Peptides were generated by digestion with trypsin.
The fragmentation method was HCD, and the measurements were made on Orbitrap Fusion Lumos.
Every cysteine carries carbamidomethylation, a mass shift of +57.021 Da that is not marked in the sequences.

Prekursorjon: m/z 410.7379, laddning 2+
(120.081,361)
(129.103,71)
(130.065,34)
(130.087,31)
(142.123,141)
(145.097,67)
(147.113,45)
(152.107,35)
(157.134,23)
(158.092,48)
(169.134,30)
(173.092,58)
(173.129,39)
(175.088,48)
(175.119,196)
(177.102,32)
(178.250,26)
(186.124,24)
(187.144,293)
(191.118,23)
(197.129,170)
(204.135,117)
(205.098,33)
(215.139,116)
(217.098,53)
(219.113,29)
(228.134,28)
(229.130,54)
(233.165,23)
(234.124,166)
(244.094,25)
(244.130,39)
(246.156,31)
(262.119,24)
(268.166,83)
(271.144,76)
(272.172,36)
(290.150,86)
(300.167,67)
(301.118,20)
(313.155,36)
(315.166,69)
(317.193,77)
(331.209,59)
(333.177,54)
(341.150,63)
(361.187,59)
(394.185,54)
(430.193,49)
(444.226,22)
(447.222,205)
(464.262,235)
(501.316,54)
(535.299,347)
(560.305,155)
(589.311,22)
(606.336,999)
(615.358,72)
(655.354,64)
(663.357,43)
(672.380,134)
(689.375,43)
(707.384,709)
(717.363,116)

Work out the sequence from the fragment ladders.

The uncharged mass of the precursor at m/z 410.7379 (2+) is 819.461 Da.

y series, read from the C-terminus, beginning at water plus a proton (19.018):
y1 175.119: +156.101 = R
y2 246.156: +71.037 = A
y3 317.193: +71.037 = A
y4 464.262: +147.069 = F
y5 535.299: +71.037 = A
y6 606.336: +71.037 = A
y7 707.384: +101.048 = T
Gap from the last y ion to MH+: 113.08 = L/I

Assigned peptide ITAAFAAR, theoretical mass 819.460 Da. The steps do not tell L from I, so the letters chosen there are not shown by the ladders.

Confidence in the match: 0.99
Marked peaks: 175.119 -> y1 +R, 246.156 -> y2 +A, 317.193 -> y3 +A, 464.262 -> y4 +F, 535.299 -> y5 +A, 606.336 -> y6 +A, 707.384 -> y7 +T, 215.139 -> b2 +IT, 158.092 -> y1-NH3, 229.130 -> y2-NH3, 300.167 -> y3-NH3, 589.311 -> y6-NH3, 689.375 -> y7-H2O, 197.129 -> b2-H2O, 268.166 -> b3-H2O, 187.144 -> a2, 145.097 -> TA-CO internal, 173.092 -> TA internal, 191.118 -> AF-CO internal, 219.113 -> AF internal, 244.130 -> TAA internal, 290.150 -> AAF internal, 361.187 -> AAFA internal, 120.081 -> F immonium
Looks chimeric with: FGNGIGVR (2+), giving 205.098 -> b2, 331.209 -> y3, 501.316 -> y5, 615.358 -> y6, 672.380 -> y7